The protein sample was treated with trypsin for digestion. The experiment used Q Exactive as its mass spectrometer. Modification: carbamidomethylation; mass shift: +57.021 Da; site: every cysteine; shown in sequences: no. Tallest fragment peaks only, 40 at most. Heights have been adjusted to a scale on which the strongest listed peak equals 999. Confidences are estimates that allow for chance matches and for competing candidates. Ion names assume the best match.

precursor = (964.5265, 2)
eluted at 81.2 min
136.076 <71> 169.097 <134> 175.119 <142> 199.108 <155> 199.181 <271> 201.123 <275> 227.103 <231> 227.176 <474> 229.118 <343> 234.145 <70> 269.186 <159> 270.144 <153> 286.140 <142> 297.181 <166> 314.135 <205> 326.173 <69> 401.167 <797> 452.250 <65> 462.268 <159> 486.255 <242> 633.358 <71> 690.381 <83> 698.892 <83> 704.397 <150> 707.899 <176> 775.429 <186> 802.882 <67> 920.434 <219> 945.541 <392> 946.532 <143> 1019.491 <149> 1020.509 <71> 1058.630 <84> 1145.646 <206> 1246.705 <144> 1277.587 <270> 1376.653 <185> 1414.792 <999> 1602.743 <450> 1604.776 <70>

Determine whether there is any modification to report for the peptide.
No reportable modification.

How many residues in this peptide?
20 residues long.

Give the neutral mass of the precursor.
Result 1927.038 Da; calc: (m/z − 1.00728) × 2.

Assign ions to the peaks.
234.15 y2, 633.36 y6, 704.40 y7, 775.43 y8, 945.54 y10, 1058.63 y11, 1145.65 y12, 1246.71 y13, 1414.79 y15, 707.90 y15++, 229.12 b2, 401.17 b4, 698.89 y15-H2O++, 201.12 a2, 169.10 PA internal, 270.14 PAT internal, 286.14 IDG internal

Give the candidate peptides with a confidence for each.
DIDGLPATSLGLAAQTAVSK
Confidence: strong

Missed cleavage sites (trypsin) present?
The peptide contains none.

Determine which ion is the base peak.
Peak m/z 1414.792 -> y15: the last 15 residues (PATSLGLAAQTAVSK), charge 1+.

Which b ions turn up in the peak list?
b2 and b4.

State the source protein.
oligopeptidase A (LOC101254150, A0A3Q7FYP5), residues 298 to 317.